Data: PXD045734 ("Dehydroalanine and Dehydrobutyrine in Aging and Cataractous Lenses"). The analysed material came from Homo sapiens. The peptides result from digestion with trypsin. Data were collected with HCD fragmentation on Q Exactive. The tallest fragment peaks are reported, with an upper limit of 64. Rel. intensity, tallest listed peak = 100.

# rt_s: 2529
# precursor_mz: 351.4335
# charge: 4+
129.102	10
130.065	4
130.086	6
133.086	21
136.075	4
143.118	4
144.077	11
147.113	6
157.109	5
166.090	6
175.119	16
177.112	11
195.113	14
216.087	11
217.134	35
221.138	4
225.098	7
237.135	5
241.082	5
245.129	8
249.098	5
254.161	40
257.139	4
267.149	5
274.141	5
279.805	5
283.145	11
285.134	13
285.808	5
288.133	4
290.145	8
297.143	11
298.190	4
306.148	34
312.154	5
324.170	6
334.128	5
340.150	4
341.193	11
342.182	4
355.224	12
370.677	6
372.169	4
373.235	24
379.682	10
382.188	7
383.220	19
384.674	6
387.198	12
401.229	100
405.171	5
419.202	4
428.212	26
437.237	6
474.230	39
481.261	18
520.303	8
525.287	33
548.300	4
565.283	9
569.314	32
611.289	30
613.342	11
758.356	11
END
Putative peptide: RPFFPFHSPS(fo)R
ID confidence: high, 85%
Elemental formula: C67H91N19O15; Monoisotopic mass: 1401.6942 Da; Backbone bonds with an ion: 9 of 10; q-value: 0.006; Protein: Alpha-crystallin B chain (CRYAB, P02511); Position in protein: 12-22; Protein's organism: Homo sapiens; Neutral mass: 1401.705 Da
Ion assignments: 157.109 is y1-H2O, 175.119 is y1, 217.134 is internal PF-CO, 225.098 is internal HS, 237.135 is b2-NH3, 245.129 is internal PF, 254.161 is b2, 257.139 is internal FH-CO, 285.134 is internal FH, 285.808 is y7 3+, 290.145 is y2, 297.143 is y5-H2O 2+, 306.148 is y5 2+, 370.677 is y6-H2O 2+, 372.169 is internal FHS, 373.235 is a3, 379.682 is y6 2+, 382.188 is internal PFH, 383.220 is b3-H2O, 387.198 is y3, 401.229 is b3, 419.202 is y7-H2O 2+, 428.212 is y7 2+, 474.230 is y4, 520.303 is a4, 548.300 is b4, 611.289 is y5, 758.356 is y6